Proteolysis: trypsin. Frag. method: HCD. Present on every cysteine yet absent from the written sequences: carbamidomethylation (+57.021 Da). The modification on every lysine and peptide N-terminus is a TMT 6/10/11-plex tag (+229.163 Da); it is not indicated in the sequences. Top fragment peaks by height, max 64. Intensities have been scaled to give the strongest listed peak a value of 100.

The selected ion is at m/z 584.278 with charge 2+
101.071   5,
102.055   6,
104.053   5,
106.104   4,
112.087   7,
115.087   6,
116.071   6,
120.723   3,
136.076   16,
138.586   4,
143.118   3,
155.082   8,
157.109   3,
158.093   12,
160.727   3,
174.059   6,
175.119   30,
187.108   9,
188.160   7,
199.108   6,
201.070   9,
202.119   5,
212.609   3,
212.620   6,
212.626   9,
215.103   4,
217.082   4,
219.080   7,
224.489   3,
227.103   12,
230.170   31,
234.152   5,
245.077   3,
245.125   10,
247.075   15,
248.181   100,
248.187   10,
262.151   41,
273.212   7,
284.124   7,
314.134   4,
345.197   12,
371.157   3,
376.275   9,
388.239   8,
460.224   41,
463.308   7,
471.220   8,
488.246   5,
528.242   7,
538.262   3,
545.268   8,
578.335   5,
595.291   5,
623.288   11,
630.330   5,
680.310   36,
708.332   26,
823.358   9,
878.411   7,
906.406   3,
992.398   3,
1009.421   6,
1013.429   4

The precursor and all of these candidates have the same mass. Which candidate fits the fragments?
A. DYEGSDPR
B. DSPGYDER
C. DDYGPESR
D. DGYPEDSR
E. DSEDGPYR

C.

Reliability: 99%
Peak identities: 102.055 -> immonium E; 112.087 -> immonium R-NH3; 136.076 -> immonium Y; 155.082 -> GP internal; 157.109 -> y1-H2O; 158.093 -> y1-NH3; 175.119 -> y1; 199.108 -> PE-CO internal; 217.082 -> ES internal; 227.103 -> PE internal; 230.170 -> cleaved tag; 245.125 -> y2-NH3; 262.151 -> y2; 284.124 -> GPE internal; 314.134 -> PES internal; 345.197 -> b1; 371.157 -> GPES internal; 460.224 -> b2; 471.220 -> y4-NH3; 488.246 -> y4; 528.242 -> y5-NH3; 545.268 -> y5; 595.291 -> a3; 623.288 -> b3; 680.310 -> b4; 708.332 -> y6; 823.358 -> y7; 878.411 -> a6; 906.406 -> b6